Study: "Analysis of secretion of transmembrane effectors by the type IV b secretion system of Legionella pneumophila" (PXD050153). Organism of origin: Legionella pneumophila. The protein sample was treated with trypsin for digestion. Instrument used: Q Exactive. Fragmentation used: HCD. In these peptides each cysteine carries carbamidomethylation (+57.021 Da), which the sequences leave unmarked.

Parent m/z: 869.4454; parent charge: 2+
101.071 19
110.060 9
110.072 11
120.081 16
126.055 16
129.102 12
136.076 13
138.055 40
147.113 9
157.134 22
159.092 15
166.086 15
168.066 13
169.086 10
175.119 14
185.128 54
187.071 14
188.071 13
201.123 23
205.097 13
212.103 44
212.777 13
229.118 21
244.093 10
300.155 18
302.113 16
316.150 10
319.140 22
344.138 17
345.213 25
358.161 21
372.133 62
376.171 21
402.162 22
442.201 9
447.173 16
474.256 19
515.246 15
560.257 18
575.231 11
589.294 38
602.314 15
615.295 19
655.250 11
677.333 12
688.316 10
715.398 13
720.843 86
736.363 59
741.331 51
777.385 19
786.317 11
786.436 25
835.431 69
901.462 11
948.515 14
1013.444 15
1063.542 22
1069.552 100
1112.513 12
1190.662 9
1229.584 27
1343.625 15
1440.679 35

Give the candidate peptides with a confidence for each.
ALLPNCPADAIQEPTK [near certain, 99%]

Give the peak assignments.
y1 (147.11), y3 (345.21), y4 (474.26), y5 (602.31), y6 (715.40), y7 (786.44), y8 (901.46), y10 (1069.55), y11 (1229.58), y11(2+) (615.30), y12 (1343.63), y13 (1440.68), y13(2+) (720.84), y14(2+) (777.39), b2 (185.13), y1-18 (129.10), a2 (157.13), internal DAI (300.16), internal PNC (372.13), internal PNCPAD (655.25), imm Q (101.07)

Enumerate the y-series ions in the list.
y1, y3, y4, y5, y6, y7, y8, y10, y11, y12, y13 and y14.

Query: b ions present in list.
b2.